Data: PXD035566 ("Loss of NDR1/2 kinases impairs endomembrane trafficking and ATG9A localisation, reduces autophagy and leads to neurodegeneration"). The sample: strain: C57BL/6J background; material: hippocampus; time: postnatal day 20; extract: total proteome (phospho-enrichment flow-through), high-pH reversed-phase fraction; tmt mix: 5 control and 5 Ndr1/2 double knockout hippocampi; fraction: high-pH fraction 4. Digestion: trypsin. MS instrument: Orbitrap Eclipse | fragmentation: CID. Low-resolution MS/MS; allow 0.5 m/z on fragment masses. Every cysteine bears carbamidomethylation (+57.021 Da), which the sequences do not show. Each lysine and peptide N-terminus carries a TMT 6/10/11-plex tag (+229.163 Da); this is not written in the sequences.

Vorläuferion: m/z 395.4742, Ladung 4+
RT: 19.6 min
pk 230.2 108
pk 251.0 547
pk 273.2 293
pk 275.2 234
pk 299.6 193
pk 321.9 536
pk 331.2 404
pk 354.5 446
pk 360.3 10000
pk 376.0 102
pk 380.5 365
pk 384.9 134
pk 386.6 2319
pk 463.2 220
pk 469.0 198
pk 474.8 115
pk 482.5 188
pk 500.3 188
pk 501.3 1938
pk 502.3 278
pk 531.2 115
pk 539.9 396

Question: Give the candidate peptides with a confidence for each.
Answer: RDDRGPPQRPR (prob. 0.90)

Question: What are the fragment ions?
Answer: 360.3 y9³⁺, 386.6 b4²⁺, 501.3 b2, 502.3 b2+i, 539.9 y9²⁺

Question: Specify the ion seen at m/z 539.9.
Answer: The peak at m/z 539.9 comes from y9²⁺, that is, the last 9 residues (DRGPPQRPR), charge 2+.